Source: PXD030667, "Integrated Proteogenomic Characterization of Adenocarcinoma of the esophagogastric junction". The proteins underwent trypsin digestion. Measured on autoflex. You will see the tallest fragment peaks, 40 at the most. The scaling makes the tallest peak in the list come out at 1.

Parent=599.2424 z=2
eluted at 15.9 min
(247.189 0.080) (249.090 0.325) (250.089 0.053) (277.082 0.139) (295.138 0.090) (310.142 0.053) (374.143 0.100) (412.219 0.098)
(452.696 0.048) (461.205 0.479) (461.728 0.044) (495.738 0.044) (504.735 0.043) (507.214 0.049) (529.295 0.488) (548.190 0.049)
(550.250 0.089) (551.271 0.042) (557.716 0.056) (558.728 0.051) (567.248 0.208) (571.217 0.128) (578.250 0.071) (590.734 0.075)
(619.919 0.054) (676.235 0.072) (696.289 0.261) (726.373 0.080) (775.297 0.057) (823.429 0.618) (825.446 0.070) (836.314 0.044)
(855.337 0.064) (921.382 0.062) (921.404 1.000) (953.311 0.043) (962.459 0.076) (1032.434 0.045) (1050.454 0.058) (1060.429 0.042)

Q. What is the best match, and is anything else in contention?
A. M[Oxidation]EPQS[Phospho]PGEVK
Reliability: 99%
Lower-ranked matches: none found

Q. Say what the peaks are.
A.
529.30  y5
696.29  y6
921.40  y8
461.21  y8++
1050.45  y9
277.08  b2
374.14  b3
726.37  y7-H3PO4
823.43  y8-H3PO4
412.22  y8-H3PO4++
452.70  y8-NH3++
1032.43  y9-H2O
571.22  b5-H3PO4
249.09  a2
550.25  p-H3PO4++
567.25  p-CH4SO++
590.73  p-NH3++

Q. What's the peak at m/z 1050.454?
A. m/z 1050.454 is identified as y9, representing the last 9 residues (EPQSPGEVK), charge 1+.

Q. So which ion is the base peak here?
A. m/z 921.404 corresponds to y8, i.e. the last 8 residues (PQSPGEVK), charge 1+.

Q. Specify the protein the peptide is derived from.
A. Histone-lysine N-methyltransferase MECOM (MECOM, Q03112), residues 722 to 731.

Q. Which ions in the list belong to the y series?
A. y5, y6, y8 and y9.